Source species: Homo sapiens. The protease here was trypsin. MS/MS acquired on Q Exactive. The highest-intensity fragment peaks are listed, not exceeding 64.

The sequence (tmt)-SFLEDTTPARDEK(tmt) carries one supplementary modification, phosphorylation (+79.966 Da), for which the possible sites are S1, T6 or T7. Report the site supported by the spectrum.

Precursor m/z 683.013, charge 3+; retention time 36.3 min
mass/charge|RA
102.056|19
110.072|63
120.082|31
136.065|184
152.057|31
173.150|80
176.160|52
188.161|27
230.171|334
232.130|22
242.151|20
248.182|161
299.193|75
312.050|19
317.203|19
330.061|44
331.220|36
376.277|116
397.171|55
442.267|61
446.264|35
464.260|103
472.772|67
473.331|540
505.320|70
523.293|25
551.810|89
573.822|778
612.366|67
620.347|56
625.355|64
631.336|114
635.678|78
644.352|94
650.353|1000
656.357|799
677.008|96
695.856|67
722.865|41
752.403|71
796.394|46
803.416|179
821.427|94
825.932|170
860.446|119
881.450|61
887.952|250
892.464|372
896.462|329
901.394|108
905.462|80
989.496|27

Ion evidence (y8++ at 573.822, y9++ at 631.336 and y12++ at 825.932) fits S1, not T6. On the basis of y8++ at 573.822, y9++ at 631.336 and y12++ at 825.932, the site that fits is S1, not T7. (tmt)-S(ph)FLEDTTPARDEK(tmt), with S1 as the site.

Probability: 0.99
Assignments: 102.06 [imm. E]; 120.08 [imm. F]; 230.17 [tag ion]; 376.28 [y1]; 397.17 [b1]; 446.26 [b2-H3PO4]; 464.26 [y6-NH3++]; 472.77 [y6++]; 505.32 [y2]; 523.29 [y7++]; 573.82 [y8++]; 620.35 [y3]; 631.34 [y9++]; 650.35 [parent-H3PO4+++]; 677.01 [parent-H2O+++]; 695.86 [y10++]; 722.87 [b11-H3PO4++]; 752.40 [y11++]; 803.42 [b5-H3PO4]; 825.93 [y12++]; 901.39 [b5]